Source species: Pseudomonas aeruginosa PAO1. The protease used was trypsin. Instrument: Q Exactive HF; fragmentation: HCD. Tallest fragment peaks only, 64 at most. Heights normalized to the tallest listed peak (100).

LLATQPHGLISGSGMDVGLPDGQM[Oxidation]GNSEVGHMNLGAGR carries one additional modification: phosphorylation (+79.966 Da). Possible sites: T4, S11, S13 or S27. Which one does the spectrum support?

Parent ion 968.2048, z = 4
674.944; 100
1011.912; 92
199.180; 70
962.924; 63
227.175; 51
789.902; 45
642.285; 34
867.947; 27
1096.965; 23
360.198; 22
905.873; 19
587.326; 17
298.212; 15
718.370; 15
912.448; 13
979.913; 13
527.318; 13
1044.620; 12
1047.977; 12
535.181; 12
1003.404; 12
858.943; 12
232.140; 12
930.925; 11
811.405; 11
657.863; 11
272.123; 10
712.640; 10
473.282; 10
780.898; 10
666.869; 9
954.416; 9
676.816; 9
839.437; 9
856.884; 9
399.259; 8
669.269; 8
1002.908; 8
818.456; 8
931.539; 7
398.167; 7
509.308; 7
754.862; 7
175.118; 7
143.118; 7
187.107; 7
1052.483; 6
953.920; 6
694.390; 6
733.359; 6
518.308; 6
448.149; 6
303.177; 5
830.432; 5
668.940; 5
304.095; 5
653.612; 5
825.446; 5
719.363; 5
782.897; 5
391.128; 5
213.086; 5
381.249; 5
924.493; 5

The site of modification is S27; the peptide is LLATQPHGLISGSGMDVGLPDGQM[Oxidation]GNS[Phospho]EVGHMNLGAGR. y19+++ at 674.944, b16++ at 789.902 and y19++ at 1011.912 will fit S27 but will not fit S13. It is S27, and not S11, that fits y19+++ at 674.944, b16++ at 789.902 and y19++ at 1011.912. Fits S27, not T4: y19+++ at 674.944, b16++ at 789.902 and y19++ at 1011.912.

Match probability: 0.99
Peak labels: 175.118 (y1), 199.180 (a2), 213.086 (int. PD), 227.175 (b2), 232.140 (y2), 272.123 (int. DVG), 298.212 (b3), 303.177 (y3), 304.095 (int. GMD), 360.198 (y4), 381.249 (b4-H2O), 391.128 (int. SGMD), 398.167 (int. PDGQ), 399.259 (b4), 448.149 (int. DGQM[Oxidation]), 473.282 (y5), 509.308 (b5-H2O), 518.308 (int. PHGLI), 527.318 (b5), 587.326 (y6), 657.863 (b14-H2O++), 666.869 (b14++), 674.944 (y19+++), 712.640 (y20+++), 718.370 (y7), 780.898 (b16-H2O++), 789.902 (b16++), 818.456 (b8), 830.432 (b17-H2O++), 839.437 (b17++), 856.884 (y17-H3PO4++), 858.943 (b18-H2O++), 867.947 (b18++), 905.873 (y17++), 912.448 (y9), 924.493 (b19++), 931.539 (b9), 962.924 (y19-H3PO4++), 979.913 (y19-CH4SO++), 1002.908 (y19-H2O++), 1003.404 (y19-NH3++), 1011.912 (y19++), 1044.620 (b10), 1047.977 (y21-H3PO4++), 1096.965 (y21++)